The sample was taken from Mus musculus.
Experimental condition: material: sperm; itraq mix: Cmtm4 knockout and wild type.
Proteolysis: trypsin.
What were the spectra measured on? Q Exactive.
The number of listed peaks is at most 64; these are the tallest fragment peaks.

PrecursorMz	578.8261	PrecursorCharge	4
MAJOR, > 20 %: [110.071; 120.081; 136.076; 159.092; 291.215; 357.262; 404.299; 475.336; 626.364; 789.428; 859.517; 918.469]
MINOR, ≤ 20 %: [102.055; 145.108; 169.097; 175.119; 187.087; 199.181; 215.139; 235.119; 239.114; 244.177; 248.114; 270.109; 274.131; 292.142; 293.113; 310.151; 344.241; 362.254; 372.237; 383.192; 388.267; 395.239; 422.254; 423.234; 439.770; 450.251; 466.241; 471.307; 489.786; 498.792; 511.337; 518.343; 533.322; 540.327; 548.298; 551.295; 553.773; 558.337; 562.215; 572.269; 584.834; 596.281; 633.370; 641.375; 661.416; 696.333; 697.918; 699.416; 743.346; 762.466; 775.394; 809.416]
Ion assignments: 291.215: y1, 404.299: y2, 475.336: y3, 661.416: y4, 762.466: y5, 859.517: y6, 498.792: y7²⁺, 584.834: y9²⁺, 641.375: y10²⁺, 697.918: y11²⁺, 244.177: b1, 357.262: b2, 511.337: b4, 626.364: b5, 789.428: b6, 918.469: b7, 489.786: y7-H2O²⁺, 235.119: HP internal, 239.114: TH internal, 270.109: PGD internal, 292.142: ATH-H2O internal, 293.113: YE internal, 310.151: ATH internal, 383.192: LPGD internal, 423.234: LATH internal, 562.215: PGDYE internal, 102.055: imm. E, 110.071: imm. H, 136.076: imm. Y, 159.092: imm. W, 145.108: cleaved tag
Best match: (itraq4)-VLPGDYEILATHPTWALK(itraq4) (confidence 0.99)
Mods: an iTRAQ 4-plex tag on the N-terminus and an iTRAQ 4-plex tag on K18
Calculated mass: 2311.2820 Da
Error: -2.9 ppm
Bonds covered: 15 of 17
From protein: BOS complex subunit NOMO1 (Nomo1, Q6GQT9)
Observed mass: 2311.275 Da